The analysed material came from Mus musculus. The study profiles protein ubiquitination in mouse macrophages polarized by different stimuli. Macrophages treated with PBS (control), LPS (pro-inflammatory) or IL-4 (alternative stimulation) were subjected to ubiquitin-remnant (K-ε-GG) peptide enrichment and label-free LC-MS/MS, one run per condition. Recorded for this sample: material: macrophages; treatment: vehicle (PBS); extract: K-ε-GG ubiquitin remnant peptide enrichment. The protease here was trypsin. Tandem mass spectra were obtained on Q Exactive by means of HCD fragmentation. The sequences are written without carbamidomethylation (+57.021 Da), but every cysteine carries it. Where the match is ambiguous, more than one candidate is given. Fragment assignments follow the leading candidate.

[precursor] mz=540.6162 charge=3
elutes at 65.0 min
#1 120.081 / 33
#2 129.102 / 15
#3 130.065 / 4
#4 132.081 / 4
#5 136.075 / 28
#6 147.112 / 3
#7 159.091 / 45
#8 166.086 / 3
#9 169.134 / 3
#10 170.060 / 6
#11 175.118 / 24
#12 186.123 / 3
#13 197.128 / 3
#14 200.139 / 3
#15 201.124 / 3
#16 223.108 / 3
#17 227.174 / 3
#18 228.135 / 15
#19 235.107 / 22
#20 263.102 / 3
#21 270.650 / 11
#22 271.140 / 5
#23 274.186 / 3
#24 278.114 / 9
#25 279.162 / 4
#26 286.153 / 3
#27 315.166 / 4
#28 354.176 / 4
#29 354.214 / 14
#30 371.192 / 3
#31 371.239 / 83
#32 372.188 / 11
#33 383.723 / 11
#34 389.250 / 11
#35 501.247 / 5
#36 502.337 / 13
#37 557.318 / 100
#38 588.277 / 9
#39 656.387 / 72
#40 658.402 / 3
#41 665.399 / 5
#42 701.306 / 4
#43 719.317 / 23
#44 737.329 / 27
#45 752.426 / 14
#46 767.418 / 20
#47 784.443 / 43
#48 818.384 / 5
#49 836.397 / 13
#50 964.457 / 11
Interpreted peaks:
mz,ion
175.12,y1
274.19,y2
371.24,y3
186.12,y3++
557.32,y4
279.16,y4++
656.39,y5
784.44,y6
372.19,b2
737.33,b5
836.40,b6
964.46,b7
354.21,y3-NH3
270.65,y4-NH3++
767.42,y6-NH3
354.18,b2-H2O
501.25,b3-H2O
588.28,b4-H2O
719.32,b5-H2O
818.38,b6-H2O
169.13,int. PV-CO
197.13,int. PV
200.14,int. VQ-CO
228.14,int. VQ
235.11,int. FS
286.15,int. VW
120.08,imm F
159.09,imm W
Proposed peptide: EK[GG]FSMVQVWPVR
Confidence: confident, 99%
Elemental formula: C74H114N20O19S | Precursor error: -1.4 ppm | Intensity explained: 80% | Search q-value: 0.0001 | From protein: V-type proton ATPase catalytic subunit A (Atp6v1a, P50516) | Location: 201-212 | Organism: Mus musculus | Stretches of unproven order: E1-K2, F3-M5